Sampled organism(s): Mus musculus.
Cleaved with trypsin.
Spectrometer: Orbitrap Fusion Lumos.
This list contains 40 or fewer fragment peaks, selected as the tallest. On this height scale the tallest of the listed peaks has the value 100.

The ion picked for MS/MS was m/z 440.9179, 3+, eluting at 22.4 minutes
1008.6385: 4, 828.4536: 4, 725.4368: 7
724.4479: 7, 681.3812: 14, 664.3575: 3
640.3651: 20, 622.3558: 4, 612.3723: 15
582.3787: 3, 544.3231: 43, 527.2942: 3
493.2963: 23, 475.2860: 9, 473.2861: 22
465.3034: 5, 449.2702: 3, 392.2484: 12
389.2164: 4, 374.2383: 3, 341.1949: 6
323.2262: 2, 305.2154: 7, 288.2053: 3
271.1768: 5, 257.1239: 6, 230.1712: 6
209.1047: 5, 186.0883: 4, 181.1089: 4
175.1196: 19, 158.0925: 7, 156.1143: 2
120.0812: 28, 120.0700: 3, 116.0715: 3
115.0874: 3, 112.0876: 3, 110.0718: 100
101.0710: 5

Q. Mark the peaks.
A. {"110.07": "imm. H", "544.32": "y5", "120.08": "imm. F", "493.30": "b2", "473.29": "y4", "640.37": "b3", "175.12": "y1", "612.37": "a3", "681.38": "y6", "392.25": "b1", "475.29": "b2-H2O", "158.09": "y1-NH3", "305.22": "tag ion", "257.12": "int(AGQ)", "341.19": "y6++", "465.30": "a2", "271.18": "y2-NH3", "209.10": "int(HA)", "101.07": "imm. Q", "622.36": "b3-H2O", "181.11": "int(HA-CO)", "186.09": "int(GQ)", "828.45": "y7", "389.22": "b4++", "664.36": "y6-NH3", "527.29": "y5-NH3", "112.09": "imm. R-NH3", "288.21": "y2"}

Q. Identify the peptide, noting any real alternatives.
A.
1. [TMTpro]-STFHAGQLR (99%)